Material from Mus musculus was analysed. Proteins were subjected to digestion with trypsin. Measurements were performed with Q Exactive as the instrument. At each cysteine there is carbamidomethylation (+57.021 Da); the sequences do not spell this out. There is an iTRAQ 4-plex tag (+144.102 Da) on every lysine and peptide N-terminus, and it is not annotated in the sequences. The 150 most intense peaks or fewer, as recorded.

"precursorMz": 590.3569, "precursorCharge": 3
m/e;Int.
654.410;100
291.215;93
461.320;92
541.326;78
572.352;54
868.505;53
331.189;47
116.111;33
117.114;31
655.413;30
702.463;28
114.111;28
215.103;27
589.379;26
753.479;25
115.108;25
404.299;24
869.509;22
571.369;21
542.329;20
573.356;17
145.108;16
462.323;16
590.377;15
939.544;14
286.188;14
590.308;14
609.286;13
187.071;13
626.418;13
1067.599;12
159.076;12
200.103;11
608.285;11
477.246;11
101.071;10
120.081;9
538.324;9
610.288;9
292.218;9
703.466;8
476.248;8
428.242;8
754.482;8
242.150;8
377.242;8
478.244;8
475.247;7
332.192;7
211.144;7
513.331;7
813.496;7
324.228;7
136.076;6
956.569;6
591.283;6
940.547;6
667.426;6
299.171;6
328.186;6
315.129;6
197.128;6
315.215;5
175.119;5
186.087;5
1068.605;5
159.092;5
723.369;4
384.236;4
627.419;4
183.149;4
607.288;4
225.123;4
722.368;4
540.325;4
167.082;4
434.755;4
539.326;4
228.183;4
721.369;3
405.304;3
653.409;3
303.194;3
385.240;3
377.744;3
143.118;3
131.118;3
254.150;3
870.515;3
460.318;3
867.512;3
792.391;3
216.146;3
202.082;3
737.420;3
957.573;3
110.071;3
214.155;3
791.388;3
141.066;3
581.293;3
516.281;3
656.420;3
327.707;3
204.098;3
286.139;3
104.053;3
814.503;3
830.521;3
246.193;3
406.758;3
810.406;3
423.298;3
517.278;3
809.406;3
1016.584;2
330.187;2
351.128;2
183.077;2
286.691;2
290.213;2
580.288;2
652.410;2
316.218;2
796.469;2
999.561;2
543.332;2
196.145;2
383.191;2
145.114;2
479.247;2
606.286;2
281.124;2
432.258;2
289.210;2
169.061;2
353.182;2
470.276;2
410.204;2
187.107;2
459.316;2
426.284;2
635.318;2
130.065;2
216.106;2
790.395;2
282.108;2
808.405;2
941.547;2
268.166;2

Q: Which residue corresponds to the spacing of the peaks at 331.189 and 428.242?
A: The spacing of 97.053 matches proline (P), whose residue mass is 97.053.

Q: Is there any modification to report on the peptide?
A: No.

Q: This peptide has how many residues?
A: Its length is 13 residues.

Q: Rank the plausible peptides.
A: WPLIVDAQLQGIK
Estimated probability: 99%

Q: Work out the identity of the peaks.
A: Q immonium (101.071), reporter ion (114.111), reporter ion (115.108), reporter ion (116.111), reporter ion (117.114), tag ion (145.108), internal DA-CO (159.076), W immonium (159.092), internal PL-CO (183.149), internal QG (186.087), internal DA (187.071), internal VD-CO (187.107), internal AQ (200.103), internal PL (211.144), internal QL-CO (214.155), internal VD (215.103), internal VD isotope (216.106), internal QL (242.150), internal VDA (286.139), y1 (291.215), y1 isotope (292.218), internal LQG (299.171), a1 (303.194), internal DAQ (315.129), internal PLI (324.228), internal IVD (328.186), b1 (331.189), b1 isotope (332.192), y2 (404.299), y2 isotope (405.304), internal PLIV (423.298), b2 (428.242), y3 (461.320), y3 isotope (462.323), a3 (513.331), internal PLIVD (538.324), internal PLIVD isotope (539.326), b3 (541.326), b3 isotope (542.329), b3 2nd isotope (543.332), y4-H2O (571.369), y4-NH3 (572.352), y4-NH3 isotope (573.356), a4 (626.418), a4 isotope (627.419), b4 (654.410), b4 isotope (655.413), b4 2nd isotope (656.420), y5 (702.463), y5 isotope (703.466), b5 (753.479), b5 isotope (754.482), y6-NH3 (813.496), y6-NH3 isotope (814.503), y6 (830.521), b6 (868.505), b6 isotope (869.509), b6 2nd isotope (870.515), b7 (939.544), b7 isotope (940.547), b7 2nd isotope (941.547), y8-NH3 (999.561), y8 (1016.584), b8 (1067.599), b8 isotope (1068.605)